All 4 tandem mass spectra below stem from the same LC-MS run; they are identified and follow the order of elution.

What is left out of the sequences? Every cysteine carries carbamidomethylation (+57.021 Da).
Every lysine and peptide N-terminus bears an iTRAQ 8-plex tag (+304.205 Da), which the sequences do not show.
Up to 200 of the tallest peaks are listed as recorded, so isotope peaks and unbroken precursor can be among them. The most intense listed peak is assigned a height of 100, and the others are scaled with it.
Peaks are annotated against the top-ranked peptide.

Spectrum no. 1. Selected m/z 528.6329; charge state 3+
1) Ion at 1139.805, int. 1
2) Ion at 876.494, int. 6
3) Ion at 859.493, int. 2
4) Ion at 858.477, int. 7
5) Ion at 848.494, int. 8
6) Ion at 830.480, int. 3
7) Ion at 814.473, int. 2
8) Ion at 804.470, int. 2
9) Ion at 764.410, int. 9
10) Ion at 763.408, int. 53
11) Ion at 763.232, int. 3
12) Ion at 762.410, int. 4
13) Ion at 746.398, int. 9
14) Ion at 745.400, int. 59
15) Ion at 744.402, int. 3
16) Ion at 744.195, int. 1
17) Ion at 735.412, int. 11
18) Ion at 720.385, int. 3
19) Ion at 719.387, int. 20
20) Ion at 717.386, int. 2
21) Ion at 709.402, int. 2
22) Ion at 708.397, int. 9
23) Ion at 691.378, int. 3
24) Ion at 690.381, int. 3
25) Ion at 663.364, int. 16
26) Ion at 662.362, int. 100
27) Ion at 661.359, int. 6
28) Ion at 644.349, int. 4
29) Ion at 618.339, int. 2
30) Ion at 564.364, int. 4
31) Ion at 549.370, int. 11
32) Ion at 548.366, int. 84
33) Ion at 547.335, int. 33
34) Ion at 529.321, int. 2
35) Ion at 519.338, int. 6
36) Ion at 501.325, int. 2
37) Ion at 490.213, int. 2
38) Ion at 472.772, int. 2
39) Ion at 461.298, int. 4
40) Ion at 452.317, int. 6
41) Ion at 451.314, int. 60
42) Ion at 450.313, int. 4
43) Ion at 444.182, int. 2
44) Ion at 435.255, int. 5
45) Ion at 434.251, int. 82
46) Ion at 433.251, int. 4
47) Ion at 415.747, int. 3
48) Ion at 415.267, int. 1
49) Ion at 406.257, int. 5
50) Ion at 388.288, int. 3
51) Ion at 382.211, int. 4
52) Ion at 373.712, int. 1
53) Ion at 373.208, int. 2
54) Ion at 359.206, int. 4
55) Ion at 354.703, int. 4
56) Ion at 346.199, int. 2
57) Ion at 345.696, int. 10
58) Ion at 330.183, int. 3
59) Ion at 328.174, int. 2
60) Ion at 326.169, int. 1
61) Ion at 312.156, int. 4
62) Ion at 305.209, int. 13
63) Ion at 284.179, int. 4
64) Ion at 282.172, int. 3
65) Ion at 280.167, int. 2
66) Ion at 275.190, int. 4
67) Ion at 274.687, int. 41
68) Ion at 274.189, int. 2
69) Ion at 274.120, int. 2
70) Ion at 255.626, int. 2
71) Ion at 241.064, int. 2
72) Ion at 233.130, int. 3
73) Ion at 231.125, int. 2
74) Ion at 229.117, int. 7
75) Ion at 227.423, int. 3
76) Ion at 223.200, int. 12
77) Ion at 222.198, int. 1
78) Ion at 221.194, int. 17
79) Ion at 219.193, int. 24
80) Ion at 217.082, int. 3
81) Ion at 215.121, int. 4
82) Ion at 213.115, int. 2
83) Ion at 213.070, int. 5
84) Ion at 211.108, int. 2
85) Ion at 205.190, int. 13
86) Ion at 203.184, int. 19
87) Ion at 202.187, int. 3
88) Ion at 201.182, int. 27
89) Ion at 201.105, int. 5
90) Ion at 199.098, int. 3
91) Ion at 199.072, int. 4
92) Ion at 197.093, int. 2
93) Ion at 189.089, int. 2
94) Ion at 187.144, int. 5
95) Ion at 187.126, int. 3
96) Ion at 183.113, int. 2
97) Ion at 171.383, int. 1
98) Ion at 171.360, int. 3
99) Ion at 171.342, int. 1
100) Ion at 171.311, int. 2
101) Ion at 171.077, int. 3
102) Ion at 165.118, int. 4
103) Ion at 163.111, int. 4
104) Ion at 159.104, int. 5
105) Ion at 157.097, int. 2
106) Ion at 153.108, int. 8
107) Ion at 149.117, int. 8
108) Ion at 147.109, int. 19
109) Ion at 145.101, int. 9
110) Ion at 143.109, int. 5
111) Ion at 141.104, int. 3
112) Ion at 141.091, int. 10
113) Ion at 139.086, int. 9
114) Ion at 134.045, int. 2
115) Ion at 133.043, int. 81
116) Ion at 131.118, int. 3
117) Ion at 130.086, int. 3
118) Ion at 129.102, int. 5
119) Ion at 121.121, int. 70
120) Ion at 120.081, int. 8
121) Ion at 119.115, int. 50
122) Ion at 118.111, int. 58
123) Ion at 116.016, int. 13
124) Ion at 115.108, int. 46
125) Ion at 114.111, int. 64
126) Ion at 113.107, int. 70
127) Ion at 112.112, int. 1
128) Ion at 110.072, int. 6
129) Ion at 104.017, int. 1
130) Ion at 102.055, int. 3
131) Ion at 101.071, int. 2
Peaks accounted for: 451.314 is y1; 548.366 is y2; 274.687 is y2++; 708.397 is y3; 354.703 is y3++; 434.251 is b1; 547.335 is b2; 662.362 is b3; 763.408 is b4; 876.494 is b5; 690.381 is y3-H2O; 644.349 is b3-H2O; 745.400 is b4-H2O; 858.477 is b5-H2O; 406.257 is a1; 519.338 is a2; 735.412 is a4; 848.494 is a5; 217.082 is internal DT; 229.117 is internal LD; 274.120 is internal IC; 102.055 is imm(E); 133.043 is imm(C(cam)); 305.209 is tag ion; 113.107 is tag reporter; 114.111 is tag reporter; 115.108 is tag reporter; 118.111 is tag reporter; 119.115 is tag reporter; 121.121 is tag reporter; 134.045 is imm(C(cam)) M+1; 275.190 is y2++ M+1; 435.255 is b1 M+1; 452.317 is y1 M+1; 549.370 is y2 M+1; 663.364 is b3 M+1; 709.402 is y3 M+1; 746.398 is b4-H2O M+1; 764.410 is b4 M+1
Top hit: ELDTICPK
Confidence: almost certain
Modifications: only the fixed ones
Cleavages seen: 7 of 7
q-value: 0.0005

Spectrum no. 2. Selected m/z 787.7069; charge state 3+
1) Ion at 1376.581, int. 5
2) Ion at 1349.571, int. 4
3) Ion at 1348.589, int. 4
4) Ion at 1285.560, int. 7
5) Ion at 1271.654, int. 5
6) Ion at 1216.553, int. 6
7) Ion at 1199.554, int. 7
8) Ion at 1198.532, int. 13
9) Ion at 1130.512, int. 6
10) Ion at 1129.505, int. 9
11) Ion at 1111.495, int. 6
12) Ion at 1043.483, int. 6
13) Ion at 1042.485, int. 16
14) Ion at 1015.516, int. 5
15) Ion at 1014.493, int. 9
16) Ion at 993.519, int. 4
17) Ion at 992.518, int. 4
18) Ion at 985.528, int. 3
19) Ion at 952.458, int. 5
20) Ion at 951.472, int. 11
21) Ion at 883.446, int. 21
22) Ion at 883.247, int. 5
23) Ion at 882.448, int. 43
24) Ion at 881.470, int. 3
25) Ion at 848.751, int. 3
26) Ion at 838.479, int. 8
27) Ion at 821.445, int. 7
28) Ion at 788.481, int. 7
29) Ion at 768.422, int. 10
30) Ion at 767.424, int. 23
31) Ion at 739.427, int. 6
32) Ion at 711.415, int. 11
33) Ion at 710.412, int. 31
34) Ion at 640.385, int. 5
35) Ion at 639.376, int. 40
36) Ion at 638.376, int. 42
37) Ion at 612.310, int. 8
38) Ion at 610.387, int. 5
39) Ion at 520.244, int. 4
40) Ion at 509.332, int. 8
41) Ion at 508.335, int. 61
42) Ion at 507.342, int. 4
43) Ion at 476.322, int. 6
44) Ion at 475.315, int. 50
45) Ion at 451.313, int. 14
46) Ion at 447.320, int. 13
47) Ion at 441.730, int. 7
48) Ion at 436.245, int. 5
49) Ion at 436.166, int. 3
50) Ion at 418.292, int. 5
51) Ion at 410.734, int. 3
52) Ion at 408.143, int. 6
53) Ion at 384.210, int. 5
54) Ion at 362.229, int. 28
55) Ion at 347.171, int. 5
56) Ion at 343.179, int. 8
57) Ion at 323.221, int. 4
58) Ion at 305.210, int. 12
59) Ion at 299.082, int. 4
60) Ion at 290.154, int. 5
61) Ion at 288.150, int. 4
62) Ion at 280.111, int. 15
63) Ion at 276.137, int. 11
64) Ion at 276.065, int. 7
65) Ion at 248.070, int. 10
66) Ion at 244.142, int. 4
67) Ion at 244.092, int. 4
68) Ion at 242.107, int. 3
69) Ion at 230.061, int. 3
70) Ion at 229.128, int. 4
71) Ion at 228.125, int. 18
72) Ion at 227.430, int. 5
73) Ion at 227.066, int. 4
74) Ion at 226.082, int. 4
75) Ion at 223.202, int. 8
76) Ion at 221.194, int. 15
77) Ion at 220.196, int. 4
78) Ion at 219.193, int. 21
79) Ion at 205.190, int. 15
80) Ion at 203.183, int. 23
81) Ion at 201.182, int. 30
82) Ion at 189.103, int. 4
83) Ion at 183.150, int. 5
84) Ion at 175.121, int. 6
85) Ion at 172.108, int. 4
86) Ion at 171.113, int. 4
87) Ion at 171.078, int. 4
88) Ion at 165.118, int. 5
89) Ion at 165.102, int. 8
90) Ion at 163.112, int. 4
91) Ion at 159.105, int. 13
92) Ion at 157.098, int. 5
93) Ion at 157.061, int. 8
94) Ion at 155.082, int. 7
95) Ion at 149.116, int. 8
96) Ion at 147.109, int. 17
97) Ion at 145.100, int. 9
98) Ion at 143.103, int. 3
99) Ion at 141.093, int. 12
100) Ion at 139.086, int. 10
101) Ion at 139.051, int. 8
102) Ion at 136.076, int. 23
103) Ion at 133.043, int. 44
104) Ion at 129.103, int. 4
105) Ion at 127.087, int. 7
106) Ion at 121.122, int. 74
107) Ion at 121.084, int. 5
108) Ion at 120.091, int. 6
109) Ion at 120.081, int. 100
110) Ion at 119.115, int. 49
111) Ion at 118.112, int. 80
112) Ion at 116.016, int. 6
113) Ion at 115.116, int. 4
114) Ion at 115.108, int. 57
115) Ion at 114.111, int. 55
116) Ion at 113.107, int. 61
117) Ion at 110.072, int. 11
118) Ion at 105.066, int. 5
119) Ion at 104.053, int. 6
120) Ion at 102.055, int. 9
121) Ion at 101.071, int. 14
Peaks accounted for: 451.313 is y1; 508.335 is y2; 710.412 is y4; 838.479 is y5; 985.528 is y6; 362.229 is b1; 475.315 is b2; 638.376 is b3; 767.424 is b4; 882.448 is b5; 1042.485 is b6; 1129.505 is b7; 1216.553 is b8; 1376.581 is b9; 821.445 is y5-NH3; 1111.495 is b7-H2O; 1198.532 is b8-H2O; 447.320 is a2; 610.387 is a3; 739.427 is a4; 248.070 is internal CS; 276.065 is internal DC; 347.171 is internal FQA; 101.071 is imm(Q); 102.055 is imm(E); 104.053 is imm(M); 133.043 is imm(C(cam)); 136.076 is imm(Y); 305.210 is tag ion; 113.107 is tag reporter; 114.111 is tag reporter; 115.108 is tag reporter; 115.116 is tag reporter; 118.112 is tag reporter; 119.115 is tag reporter; 121.122 is tag reporter; 476.322 is b2 M+1; 711.415 is y4 M+1; 768.422 is b4 M+1; 883.446 is b5 M+1; 1043.483 is b6 M+1; 1130.512 is b7 M+1
Top hit: GLYEDCSSCFQAMGK
Confidence: almost certain
Modifications: only the fixed ones
Cleavages seen: 13 of 14
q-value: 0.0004
From protein: Cytokine-like nuclear factor N-PAC (GLYR1, A0A8C2QY60)
Residues: 408-422

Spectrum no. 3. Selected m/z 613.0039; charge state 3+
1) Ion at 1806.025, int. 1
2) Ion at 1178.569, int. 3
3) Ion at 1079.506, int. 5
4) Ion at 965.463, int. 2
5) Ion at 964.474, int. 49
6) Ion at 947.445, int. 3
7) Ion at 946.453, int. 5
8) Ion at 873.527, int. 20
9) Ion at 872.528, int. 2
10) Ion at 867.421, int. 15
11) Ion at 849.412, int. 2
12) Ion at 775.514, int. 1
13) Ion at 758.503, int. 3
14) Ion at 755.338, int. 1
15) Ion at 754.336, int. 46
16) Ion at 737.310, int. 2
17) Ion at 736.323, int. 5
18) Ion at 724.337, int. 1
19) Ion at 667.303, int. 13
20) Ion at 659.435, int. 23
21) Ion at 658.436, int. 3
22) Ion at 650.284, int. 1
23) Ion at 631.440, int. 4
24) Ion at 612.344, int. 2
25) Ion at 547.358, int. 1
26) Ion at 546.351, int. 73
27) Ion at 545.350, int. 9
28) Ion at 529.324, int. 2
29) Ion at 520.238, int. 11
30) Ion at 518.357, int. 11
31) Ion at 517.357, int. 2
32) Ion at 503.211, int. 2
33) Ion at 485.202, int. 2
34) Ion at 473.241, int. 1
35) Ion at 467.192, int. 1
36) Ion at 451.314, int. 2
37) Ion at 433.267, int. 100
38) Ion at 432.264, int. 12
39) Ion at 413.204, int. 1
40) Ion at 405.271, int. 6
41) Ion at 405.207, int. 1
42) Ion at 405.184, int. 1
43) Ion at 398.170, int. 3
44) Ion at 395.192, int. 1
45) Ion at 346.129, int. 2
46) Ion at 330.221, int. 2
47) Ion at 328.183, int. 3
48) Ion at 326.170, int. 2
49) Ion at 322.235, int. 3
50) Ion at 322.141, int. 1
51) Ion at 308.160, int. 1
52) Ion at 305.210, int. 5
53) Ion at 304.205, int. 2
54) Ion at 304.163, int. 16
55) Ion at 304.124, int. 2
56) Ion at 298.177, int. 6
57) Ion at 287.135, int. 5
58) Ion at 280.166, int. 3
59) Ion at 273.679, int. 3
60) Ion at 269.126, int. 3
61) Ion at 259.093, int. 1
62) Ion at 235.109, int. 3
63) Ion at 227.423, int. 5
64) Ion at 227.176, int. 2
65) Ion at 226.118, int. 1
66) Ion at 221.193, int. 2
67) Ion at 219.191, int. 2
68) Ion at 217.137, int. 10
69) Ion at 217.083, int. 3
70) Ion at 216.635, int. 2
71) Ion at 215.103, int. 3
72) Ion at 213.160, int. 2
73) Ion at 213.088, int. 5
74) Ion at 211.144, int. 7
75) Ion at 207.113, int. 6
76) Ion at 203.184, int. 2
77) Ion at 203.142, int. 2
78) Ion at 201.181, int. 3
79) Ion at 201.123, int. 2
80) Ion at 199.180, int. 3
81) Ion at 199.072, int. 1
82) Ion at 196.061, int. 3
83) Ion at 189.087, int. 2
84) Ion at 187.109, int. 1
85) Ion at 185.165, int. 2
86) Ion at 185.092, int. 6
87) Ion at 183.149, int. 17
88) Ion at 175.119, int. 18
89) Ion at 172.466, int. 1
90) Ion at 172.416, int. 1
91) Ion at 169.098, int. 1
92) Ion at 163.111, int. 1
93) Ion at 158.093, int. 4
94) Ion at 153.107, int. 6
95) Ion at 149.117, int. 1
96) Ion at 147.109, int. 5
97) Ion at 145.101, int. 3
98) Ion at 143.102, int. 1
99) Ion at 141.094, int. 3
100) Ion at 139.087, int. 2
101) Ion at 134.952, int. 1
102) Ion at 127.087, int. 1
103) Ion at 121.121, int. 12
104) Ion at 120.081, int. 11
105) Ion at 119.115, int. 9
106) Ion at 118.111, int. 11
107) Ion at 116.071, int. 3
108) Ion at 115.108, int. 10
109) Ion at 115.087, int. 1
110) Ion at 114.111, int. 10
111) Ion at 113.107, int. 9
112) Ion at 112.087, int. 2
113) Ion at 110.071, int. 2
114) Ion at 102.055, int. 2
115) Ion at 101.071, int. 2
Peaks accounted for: 175.119 is y1; 304.163 is y2; 520.238 is y4; 667.303 is y5; 754.336 is y6; 867.421 is y7; 964.474 is y8; 1079.506 is y9; 1178.569 is y10; 433.267 is b1; 546.351 is b2; 659.435 is b3; 758.503 is b4; 873.527 is b5; 158.093 is y1-NH3; 287.135 is y2-NH3; 503.211 is y4-NH3; 650.284 is y5-NH3; 736.323 is y6-H2O; 737.310 is y6-NH3; 849.412 is y7-H2O; 946.453 is y8-H2O; 947.445 is y8-NH3; 529.324 is b2-NH3; 405.271 is a1; 518.357 is a2; 631.440 is a3; 183.149 is internal PL-CO; 185.092 is internal DP-CO; 185.165 is internal IV-CO; 187.109 is internal VD-CO; 189.087 is internal SE-CO; 199.072 is internal SE-H2O; 199.180 is internal II-CO; 201.123 is internal LS; 207.113 is internal SF-CO; 211.144 is internal PL; 213.088 is internal DP; 213.160 is internal IV; 215.103 is internal VD; 217.083 is internal SE; 227.176 is internal II; 235.109 is internal SF; 259.093 is internal EE; 280.166 is internal PLS-H2O; 298.177 is internal PLS; 322.141 is internal SFS; 326.170 is internal DPL; 413.204 is internal DPLS; 101.071 is imm(Q); 102.055 is imm(E); 112.087 is imm(R-NH3); 305.210 is tag ion; 113.107 is tag reporter; 114.111 is tag reporter; 115.108 is tag reporter; 118.111 is tag reporter; 119.115 is tag reporter; 121.121 is tag reporter; 547.358 is b2 M+1; 755.338 is y6 M+1
Top hit: QIIVDPLSFSEER
Confidence: almost certain
Modifications: only the fixed ones
Cleavages seen: 11 of 12
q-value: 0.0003

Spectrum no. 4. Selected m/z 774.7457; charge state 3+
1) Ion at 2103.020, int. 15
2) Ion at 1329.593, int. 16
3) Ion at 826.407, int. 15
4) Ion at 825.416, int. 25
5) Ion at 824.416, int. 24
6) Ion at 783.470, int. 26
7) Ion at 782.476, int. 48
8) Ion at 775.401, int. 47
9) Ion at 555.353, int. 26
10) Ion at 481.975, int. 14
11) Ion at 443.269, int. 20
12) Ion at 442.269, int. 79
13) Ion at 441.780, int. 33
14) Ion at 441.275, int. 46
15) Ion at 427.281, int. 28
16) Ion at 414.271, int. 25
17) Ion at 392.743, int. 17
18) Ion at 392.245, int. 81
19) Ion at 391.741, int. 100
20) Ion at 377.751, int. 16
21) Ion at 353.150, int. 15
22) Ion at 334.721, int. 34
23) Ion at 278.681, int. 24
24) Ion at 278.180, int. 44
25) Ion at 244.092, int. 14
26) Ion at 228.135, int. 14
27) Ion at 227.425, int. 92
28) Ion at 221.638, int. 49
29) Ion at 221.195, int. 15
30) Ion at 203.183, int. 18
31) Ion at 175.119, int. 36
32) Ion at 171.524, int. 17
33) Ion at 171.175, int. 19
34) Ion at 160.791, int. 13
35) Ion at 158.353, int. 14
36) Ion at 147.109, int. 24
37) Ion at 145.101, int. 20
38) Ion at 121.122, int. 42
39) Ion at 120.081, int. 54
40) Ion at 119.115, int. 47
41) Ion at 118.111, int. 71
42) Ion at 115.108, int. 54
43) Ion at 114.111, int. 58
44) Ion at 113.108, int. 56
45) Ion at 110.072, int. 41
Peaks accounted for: 175.119 is y1; 824.416 is y7; 442.269 is b1; 221.638 is b1++; 555.353 is b2; 278.180 is b2++; 334.721 is b3++; 782.476 is b4; 391.741 is b4++; 441.275 is b5++; 414.271 is a1; 228.135 is internal LN; 244.092 is internal NE; 110.072 is imm(H); 113.108 is tag reporter; 114.111 is tag reporter; 115.108 is tag reporter; 118.111 is tag reporter; 119.115 is tag reporter; 121.122 is tag reporter; 278.681 is b2++ M+1; 392.245 is b4++ M+1; 392.743 is b4++ M+2; 441.780 is b5++ M+1; 443.269 is b1 M+1; 825.416 is y7 M+1
Top hit: HLLNVINENFGTLAFCR
Confidence: highly likely
Modifications: only the fixed ones
Cleavages seen: 7 of 16
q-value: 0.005
From protein: Methionine aminopeptidase 2 (METAP2, A0A452FZ17)
Residues: 400-416

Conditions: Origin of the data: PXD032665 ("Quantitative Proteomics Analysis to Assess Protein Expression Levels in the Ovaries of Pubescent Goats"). Species sampled: Capra hircus. Sample conditions: strain: Anhui white goat; material: ovary; itraq mix: prepubertal and pubertal ovaries. Protease: trypsin. Acquired on Q Exactive HF.